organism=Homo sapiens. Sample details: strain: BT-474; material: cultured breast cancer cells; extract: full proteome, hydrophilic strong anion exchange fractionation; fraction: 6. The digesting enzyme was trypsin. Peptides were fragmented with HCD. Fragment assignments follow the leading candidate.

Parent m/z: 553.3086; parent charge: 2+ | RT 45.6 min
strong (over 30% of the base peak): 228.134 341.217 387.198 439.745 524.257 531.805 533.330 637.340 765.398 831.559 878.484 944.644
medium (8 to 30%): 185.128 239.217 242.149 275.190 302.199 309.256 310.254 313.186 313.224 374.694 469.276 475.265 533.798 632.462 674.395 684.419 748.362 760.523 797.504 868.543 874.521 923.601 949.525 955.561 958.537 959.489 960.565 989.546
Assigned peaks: 387.20 = y3, 524.26 = y4, 637.34 = y5, 765.40 = y6, 878.48 = y7, 439.75 = y7++, 949.53 = y8, 475.27 = y8++, 228.13 = b2, 341.22 = b3, 469.28 = b4, 374.69 = y6-NH3++, 313.22 = a3, 185.13 = internal AL, 242.15 = internal LQ, 313.19 = internal ALQ
Peptide candidates:
  [Carbamyl]-LALQLHPDR, 0.99
Mass error: -1.2 ppm
Source protein: DnaJ homolog subfamily B member 11 (DNAJB11, Q9UBS4)
Residues: 48-56
Neutral mass: 1104.603 Da
Residues whose order the peaks leave open: P7-R9